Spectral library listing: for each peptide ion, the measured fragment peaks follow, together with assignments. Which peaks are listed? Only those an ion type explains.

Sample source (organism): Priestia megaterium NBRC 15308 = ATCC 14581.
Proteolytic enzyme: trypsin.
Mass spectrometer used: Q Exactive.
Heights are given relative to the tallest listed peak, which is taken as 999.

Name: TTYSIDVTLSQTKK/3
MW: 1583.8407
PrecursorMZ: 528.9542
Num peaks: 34
129.102 461 y1-H2O
130.086 999 y1-NH3
136.076 658 Y immonium
147.113 119 y1
173.128 310 internal SI-CO
175.107 314 a2
183.112 44 internal SI-H2O
185.092 85 b2-H2O
187.107 95 internal DV-CO
187.144 76 internal TL-CO
201.123 153 internal SI
203.102 233 b2
212.139 70 internal TK-H2O
215.102 31 internal DV
215.139 69 internal TL
216.097 59 internal SQ
223.107 161 internal YS-CO
229.118 73 internal ID
230.150 191 internal TK
251.102 152 internal YS
275.207 49 y2
298.137 95 internal SID-H2O
316.149 280 internal SID
348.156 30 b3-H2O
376.256 119 y3
452.774 40 y8^2
479.212 67 internal YSID
487.289 35 y4-NH3
591.347 285 y5
704.427 200 y6
805.476 399 y7
904.543 164 y8
1019.569 275 y9
1132.653 33 y10
Probability correct: 0.99

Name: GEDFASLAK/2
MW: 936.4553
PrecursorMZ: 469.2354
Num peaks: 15
84.045 383 E-H2O immonium
84.081 329 K-NH3 immonium
86.097 842 L/I immonium
102.055 263 E immonium
120.081 523 F immonium
129.102 289 y1-H2O
130.086 194 y1-NH3
147.113 174 y1
159.076 999 a2
187.071 632 b2
200.139 25 y2-H2O
218.150 143 y2
302.097 53 b3
418.264 34 y4
489.306 50 y5
Probability correct: 0.99

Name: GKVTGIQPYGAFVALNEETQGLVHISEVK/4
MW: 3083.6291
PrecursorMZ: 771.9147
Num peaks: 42
212.103 109 internal TQ-H2O
216.098 137 internal NE-CO
219.149 143 internal FV-CO
221.092 70 internal YG
226.082 197 internal NE-H2O
228.134 201 internal LN
229.117 68 internal EV
230.113 130 internal TQ
233.129 315 internal PY-CO
244.092 315 internal NE
246.181 551 y2
247.143 155 internal FV
261.124 166 internal PY
276.134 130 internal GAF
292.130 143 internal YGA
299.171 178 internal GIQ
318.144 240 internal PYG
318.180 118 internal AFV
350.220 64 internal LVH
357.175 84 internal LNE
357.215 125 y3-H2O
386.240 64 b4
389.181 268 internal QPY
443.263 64 b5
462.256 661 y4
536.252 144 internal PYGAF
538.337 94 b6-H2O
556.346 337 b6
575.342 323 y5
666.383 69 b7-H2O
684.402 241 b7
712.398 999 y6
791.912 67 y14^2
811.465 616 y7
924.546 107 y8
981.572 952 y9
1072.573 358 b11
1092.609 223 y10-NH3
1210.679 424 y11
1219.628 117 b12
1339.718 218 y12
1582.811 107 y14
Probability correct: 0.99